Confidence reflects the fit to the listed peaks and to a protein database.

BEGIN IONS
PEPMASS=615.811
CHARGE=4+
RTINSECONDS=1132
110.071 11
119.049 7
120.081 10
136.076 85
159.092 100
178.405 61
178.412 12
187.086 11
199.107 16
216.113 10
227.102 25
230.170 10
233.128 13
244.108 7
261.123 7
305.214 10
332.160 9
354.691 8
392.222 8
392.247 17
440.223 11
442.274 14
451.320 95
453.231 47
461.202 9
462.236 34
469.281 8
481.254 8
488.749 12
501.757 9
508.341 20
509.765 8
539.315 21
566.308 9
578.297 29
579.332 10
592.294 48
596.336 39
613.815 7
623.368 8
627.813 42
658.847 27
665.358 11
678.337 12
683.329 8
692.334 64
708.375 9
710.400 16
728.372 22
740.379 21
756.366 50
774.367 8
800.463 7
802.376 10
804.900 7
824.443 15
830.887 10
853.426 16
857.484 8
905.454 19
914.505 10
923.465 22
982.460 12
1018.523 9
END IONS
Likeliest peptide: (tmtpro)-HHEGGTPYAEYGGWYK(tmtpro)
Match confidence: 99%
Share of listed intensity explained: 58%
Species: Homo sapiens
Measured neutral mass: 2459.215 Da
Residues the ladder does not order: G4-T6, P7-Y8, W14-Y15
Annotation:
| m/z | ion |
|---|---|
| 451.32 | y1 +K(tmtpro) |
| 800.46 | y3 +WY |
| 857.48 | y4 +G |
| 914.51 | y5 +G |
| 442.27 | b1 +(tmtpro)-H |
| 579.33 | b2 +H |
| 708.38 | b3 +E |
| 354.69 | b3++ |
| 923.47 | b6 +GGT |
| 462.24 | b6++ |
| 592.29 | b8++ +PY |
| 627.81 | b9++ +A |
| 692.33 | b10++ +E |
| 802.38 | b12++ +YG |
| 830.89 | b13++ +G |
| 392.22 | y3-NH3++ |
| 905.45 | b6-H2O |
| 453.23 | b6-H2O++ |
| 501.76 | b7-H2O++ |
| 683.33 | b10-H2O++ |
| 199.11 | TP internal |
| 216.11 | GW-CO internal |
| 233.13 | PY-CO internal |
| 244.11 | GW internal |
| 261.12 | PY internal |
| 332.16 | PYA internal |
| 461.20 | PYAE internal |
| 110.07 | Imm-H |
| 136.08 | Imm-Y |
| 159.09 | Imm-W |
| 305.21 | cleaved tag |

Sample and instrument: Source species: Homo sapiens. Digestion protease: trypsin. Precursors were fragmented using HCD; instrument: Orbitrap Fusion Lumos.